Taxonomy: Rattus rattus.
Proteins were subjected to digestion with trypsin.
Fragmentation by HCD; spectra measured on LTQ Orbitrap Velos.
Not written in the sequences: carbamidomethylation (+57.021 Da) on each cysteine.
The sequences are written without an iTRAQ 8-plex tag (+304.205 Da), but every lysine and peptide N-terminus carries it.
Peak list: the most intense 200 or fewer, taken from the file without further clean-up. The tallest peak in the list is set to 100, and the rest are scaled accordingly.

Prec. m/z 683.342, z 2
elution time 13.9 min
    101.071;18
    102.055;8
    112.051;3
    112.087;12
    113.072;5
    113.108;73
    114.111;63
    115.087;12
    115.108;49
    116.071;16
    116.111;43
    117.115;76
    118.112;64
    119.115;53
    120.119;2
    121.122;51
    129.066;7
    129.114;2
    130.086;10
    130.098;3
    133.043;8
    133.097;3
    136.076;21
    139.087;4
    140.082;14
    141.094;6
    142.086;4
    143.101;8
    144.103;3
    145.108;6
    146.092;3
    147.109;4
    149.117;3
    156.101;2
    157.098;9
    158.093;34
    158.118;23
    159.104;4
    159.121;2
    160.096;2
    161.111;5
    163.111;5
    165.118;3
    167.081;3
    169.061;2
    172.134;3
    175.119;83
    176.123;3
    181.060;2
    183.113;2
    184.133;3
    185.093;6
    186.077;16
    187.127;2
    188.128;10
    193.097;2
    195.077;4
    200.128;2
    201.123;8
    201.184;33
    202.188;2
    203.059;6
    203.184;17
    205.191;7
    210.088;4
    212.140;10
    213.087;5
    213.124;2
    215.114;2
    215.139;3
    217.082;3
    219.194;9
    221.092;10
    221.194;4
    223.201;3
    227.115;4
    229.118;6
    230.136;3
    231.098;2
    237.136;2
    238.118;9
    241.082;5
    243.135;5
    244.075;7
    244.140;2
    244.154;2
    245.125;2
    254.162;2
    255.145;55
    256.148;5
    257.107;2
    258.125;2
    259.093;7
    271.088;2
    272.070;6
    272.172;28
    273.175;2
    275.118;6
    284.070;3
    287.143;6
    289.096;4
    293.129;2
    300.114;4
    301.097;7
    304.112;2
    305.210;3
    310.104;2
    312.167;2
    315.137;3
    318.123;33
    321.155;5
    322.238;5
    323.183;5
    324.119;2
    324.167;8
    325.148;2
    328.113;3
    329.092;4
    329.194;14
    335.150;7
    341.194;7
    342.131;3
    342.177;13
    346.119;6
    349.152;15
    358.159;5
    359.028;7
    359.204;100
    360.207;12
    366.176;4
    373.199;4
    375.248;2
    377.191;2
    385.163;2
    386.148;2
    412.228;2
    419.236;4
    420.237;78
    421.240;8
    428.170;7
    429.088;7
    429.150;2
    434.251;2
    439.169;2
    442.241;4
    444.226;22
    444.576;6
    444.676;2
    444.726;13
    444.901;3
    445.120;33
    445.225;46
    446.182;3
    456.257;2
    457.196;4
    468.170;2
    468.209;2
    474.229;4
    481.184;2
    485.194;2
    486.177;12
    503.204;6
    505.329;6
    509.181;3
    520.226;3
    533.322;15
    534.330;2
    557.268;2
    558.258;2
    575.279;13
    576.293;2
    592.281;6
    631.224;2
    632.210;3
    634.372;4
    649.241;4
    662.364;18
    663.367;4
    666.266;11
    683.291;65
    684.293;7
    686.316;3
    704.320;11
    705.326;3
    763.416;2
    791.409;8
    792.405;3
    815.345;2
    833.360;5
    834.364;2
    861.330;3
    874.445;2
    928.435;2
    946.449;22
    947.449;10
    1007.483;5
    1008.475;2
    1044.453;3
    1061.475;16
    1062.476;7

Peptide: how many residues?
9 residues.

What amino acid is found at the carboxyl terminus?
Arginine, written R.

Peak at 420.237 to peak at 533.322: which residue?
The match is leucine or isoleucine (L/I): gap 113.085, residue mass 113.084.

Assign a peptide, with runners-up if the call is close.
DLEETDSPR - 0.99

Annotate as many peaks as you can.
immonium E 102.055
immonium R-NH3 112.087
reporter ion 113.108
reporter ion 114.111
reporter ion 115.108
reporter ion 116.111
reporter ion 117.115
reporter ion 118.112
reporter ion 119.115
reporter ion 120.119
reporter ion 121.122
immonium R 129.114
int(SP-CO) 157.098
y1-NH3 158.093
int(SP-H2O) 167.081
y1 175.119
y1+i 176.123
int(SP) 185.093
int(ET-H2O) 213.087
int(LE-CO) 215.139
int(TD) 217.082
int(ET) 231.098
int(EE-H2O) 241.082
int(LE) 243.135
int(LE)+i 244.140
y2-H2O 254.162
y2-NH3 255.145
y2-NH3+i 256.148
int(EE) 259.093
y2 272.172
y2+i 273.175
int(DSP) 300.114
int(TDS) 304.112
tag ion 305.210
int(ETD-H2O) 328.113
y3-H2O 341.194
y3-NH3 342.177
int(ETD) 346.119
y3 359.204
y3+i 360.207
b1 420.237
b1+i 421.240
y4 474.229
a2 505.329
b2 533.322
b2+i 534.330
y5-H2O 557.268
y5-NH3 558.258
y5 575.279
a3 634.372
b3 662.364
b3+i 663.367
y6-H2O 686.316
y6 704.320
y6+i 705.326
a4 763.416
b4 791.409
b4+i 792.405
y7-H2O 815.345
y7 833.360
y7+i 834.364
b5-H2O 874.445
y8-H2O 928.435
y8 946.449
y8+i 947.449
b6 1007.483
b6+i 1008.475

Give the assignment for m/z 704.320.
You are looking at y6 at m/z 704.320, which corresponds to the last 6 residues (ETDSPR), charge 1+.

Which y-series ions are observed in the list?
y1, y2, y3, y4, y5, y6, y7 and y8.